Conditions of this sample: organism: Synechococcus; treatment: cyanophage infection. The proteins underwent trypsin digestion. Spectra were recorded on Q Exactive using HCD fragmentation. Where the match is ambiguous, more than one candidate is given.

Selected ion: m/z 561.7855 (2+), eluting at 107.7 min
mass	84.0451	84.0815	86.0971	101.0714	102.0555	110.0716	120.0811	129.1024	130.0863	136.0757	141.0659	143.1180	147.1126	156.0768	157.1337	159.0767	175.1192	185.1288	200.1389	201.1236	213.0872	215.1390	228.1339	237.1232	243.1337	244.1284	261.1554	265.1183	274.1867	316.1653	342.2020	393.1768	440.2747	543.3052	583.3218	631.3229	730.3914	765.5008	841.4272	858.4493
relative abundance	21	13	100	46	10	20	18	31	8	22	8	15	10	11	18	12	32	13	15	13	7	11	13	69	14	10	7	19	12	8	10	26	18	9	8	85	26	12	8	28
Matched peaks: y1 +R (175.1192); y2 +V (274.1867); y5 +PME (631.3229); y5^2 (316.1653); y6 +V (730.3914); y7 +Q (858.4493); b2 +TY (265.1183); b3 +Q (393.1768); y7-NH3 (841.4272); a2 (237.1232); internal QV-CO (200.1389); internal QV (228.1339); imm(E-H2O) (84.0451); imm(Q) (101.0714); imm(E) (102.0555); imm(Y) (136.0757)
Proposed peptide: TYQVPMEVR
Est. probability: 99%
Not ruled out: none in contention
Formula: C49H79N13O15S; Calculated mass: 1121.5539 Da; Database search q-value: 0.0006; Observed mass: 1121.556 Da; Peptide ends: one end was not made by the enzyme